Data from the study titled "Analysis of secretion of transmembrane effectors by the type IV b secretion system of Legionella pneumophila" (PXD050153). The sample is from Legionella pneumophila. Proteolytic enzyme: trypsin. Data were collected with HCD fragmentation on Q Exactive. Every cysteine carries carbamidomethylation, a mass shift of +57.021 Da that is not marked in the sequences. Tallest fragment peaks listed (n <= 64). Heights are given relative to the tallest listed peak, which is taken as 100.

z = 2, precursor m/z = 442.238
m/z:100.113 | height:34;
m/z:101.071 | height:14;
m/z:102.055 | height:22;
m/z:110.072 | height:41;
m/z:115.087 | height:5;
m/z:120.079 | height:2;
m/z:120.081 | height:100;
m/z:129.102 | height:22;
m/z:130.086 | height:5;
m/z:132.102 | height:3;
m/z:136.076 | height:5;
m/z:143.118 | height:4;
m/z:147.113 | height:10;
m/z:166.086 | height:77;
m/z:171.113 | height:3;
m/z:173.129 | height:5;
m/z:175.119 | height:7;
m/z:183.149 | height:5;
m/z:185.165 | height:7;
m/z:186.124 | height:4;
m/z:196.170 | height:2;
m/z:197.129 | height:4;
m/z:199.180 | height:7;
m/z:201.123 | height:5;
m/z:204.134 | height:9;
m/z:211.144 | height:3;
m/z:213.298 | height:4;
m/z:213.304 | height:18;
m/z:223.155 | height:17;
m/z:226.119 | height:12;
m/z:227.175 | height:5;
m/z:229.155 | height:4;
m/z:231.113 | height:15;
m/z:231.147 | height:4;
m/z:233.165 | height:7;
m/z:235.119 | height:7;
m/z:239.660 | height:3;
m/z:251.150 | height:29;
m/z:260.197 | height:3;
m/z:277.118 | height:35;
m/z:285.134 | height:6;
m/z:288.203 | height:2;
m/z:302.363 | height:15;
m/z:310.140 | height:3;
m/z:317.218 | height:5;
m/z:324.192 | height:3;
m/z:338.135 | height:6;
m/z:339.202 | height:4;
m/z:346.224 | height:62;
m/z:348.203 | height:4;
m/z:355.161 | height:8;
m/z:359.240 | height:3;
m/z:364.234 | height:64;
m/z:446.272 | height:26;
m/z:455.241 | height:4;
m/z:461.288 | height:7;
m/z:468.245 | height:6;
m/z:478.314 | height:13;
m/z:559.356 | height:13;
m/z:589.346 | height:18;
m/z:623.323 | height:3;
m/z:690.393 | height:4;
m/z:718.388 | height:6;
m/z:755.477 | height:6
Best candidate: HPILEQF
Confidence: 0.80
Measured neutral mass: 882.461 Da
Peak labels: 101.071 imm. Q, 102.055 imm. E, 110.072 imm. H, 120.081 imm. F, 166.086 y1+, 231.147 b4++, 235.119 b2+, 277.118 y2-NH3+, 348.203 b3+, 461.288 b4+, 690.393 a6+, 718.388 b6+